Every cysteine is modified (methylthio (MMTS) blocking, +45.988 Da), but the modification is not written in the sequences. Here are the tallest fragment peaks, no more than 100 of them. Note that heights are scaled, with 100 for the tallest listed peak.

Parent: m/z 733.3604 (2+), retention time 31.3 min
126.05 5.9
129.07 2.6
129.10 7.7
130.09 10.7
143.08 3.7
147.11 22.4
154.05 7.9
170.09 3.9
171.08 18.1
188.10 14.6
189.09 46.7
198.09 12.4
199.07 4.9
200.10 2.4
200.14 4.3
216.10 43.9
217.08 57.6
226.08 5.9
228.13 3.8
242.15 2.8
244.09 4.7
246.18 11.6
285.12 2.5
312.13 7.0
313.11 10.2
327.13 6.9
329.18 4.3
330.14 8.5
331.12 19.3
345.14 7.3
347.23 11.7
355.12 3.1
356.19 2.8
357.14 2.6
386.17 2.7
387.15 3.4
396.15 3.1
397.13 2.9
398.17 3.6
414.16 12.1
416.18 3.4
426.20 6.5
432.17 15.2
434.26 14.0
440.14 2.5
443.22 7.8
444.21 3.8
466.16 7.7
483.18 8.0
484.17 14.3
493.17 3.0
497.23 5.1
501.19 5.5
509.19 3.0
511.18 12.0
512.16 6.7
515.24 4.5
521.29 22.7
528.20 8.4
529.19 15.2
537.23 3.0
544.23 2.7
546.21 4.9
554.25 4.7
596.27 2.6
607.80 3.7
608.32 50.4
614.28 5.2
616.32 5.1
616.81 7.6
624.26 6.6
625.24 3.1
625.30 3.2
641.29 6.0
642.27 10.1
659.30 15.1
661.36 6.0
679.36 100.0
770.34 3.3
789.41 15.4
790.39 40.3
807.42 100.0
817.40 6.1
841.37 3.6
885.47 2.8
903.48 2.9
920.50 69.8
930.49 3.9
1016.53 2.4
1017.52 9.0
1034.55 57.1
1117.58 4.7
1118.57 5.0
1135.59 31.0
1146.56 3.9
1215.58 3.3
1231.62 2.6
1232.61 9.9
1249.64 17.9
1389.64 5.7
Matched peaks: 147.11 = y(1) +K, 246.18 = y(2) +V, 347.23 = y(3) +T, 434.26 = y(4) +S, 521.29 = y(5) +S, 608.32 = y(6) +S, 679.36 = y(7) +A, 807.42 = y(8) +Q, 920.50 = y(9) +L, 1034.55 = y(10) +N, 1135.59 = y(11) +T, 1249.64 = y(12) +N, 217.08 = b(2) +SE, 331.12 = b(3) +N, 432.17 = b(4) +T, 546.21 = b(5) +N, 659.30 = b(6) +L, 129.10 = y(1)-H2O, 130.09 = y(1)-NH3, 789.41 = y(8)-H2O, 790.39 = y(8)-NH3, 903.48 = y(9)-NH3, 1016.53 = y(10)-H2O, 1017.52 = y(10)-NH3, 1117.58 = y(11)-H2O, 1118.57 = y(11)-NH3, 1231.62 = y(12)-H2O, 1232.61 = y(12)-NH3, 616.32 = y(12)-H2O^2, 616.81 = y(12)-NH3^2, 199.07 = b(2)-H2O, 313.11 = b(3)-H2O, 414.16 = b(4)-H2O, 528.20 = b(5)-H2O, 529.19 = b(5)-NH3, 641.29 = b(6)-H2O, 642.27 = b(6)-NH3, 770.34 = b(7)-NH3, 841.37 = b(8)-NH3, 189.09 = a(2), 188.10 = int. NT-CO, 198.09 = int. NT-H2O, 200.10 = int. QA, 200.14 = int. NL-CO, 216.10 = int. NT, 226.08 = int. EN-H2O, 228.13 = int. NL, 242.15 = int. LQ, 244.09 = int. EN, 312.13 = int. NTN-H2O, 327.13 = int. ENT-H2O, 329.18 = int. TNL, 330.14 = int. NTN, 345.14 = int. ENT, 356.19 = int. NLQ, 443.22 = int. NTNL
ID: SENTNLQASSSTVK
Match confidence: secure
Lower-ranked matches: n/a
PTMs: none
Molecular formula: C58H100N18O26
Error: +0.4 ppm
Intensity explained: 82%
Backbone bonds with an ion: 12 of 13
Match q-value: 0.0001
Residues whose order the peaks leave open: S1-E2

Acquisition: Species sampled: Marchantia polymorpha. Protein cleavage by trypsin. Tandem mass spectra were obtained on Orbitrap Exploris 480 by means of HCD fragmentation.